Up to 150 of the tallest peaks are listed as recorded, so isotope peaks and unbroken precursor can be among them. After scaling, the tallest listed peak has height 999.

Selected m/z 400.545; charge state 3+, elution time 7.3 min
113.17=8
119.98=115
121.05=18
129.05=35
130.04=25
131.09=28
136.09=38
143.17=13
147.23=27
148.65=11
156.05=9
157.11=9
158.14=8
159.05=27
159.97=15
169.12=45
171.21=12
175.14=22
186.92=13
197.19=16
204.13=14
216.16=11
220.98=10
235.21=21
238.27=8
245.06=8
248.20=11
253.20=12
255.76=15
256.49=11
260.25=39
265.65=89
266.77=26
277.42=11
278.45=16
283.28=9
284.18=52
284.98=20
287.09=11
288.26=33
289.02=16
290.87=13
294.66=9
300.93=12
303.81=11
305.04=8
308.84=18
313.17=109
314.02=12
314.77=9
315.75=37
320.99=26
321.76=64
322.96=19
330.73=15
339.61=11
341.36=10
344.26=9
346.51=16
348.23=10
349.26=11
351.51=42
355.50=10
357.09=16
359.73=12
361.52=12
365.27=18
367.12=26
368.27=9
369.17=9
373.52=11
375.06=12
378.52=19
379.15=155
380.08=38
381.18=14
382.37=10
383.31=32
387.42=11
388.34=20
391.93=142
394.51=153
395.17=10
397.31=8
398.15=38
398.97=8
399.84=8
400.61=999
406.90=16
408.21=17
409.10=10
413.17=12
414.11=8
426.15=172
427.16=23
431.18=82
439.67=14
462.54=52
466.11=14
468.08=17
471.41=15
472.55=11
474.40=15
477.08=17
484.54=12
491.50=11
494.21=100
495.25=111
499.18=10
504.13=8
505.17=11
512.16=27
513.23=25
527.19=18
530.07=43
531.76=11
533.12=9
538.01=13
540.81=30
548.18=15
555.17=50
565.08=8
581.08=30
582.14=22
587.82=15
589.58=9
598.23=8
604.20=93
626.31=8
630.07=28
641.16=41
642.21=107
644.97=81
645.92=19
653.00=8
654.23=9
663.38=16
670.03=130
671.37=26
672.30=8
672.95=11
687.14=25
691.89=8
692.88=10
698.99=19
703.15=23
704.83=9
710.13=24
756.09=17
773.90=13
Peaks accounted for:
  265.65 y4++
  284.18 y2
  313.17 b3
  379.15 y6-NH3++ or y6-H2O++
  394.51 precursor-H2O+++
  426.15 b4
  427.16 b4 iso1
  431.18 y3
  527.19 b9++
  530.07 y4
  555.17 b5
  644.97 y5
  645.92 y5 iso1
  670.03 b6
Ranking: {"RVGLEDVM(+15.99)HK": "99%"}
Modified residues: oxidation on M8
Intensity explained: 23%
Bonds covered: 7 of 9
Order not shown by the fragments: R1-G3

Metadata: The proteins had been digested by trypsin. Instrument: Orbitrap Fusion Lumos, HCD. Fragment m/z values are accurate only to about 0.5.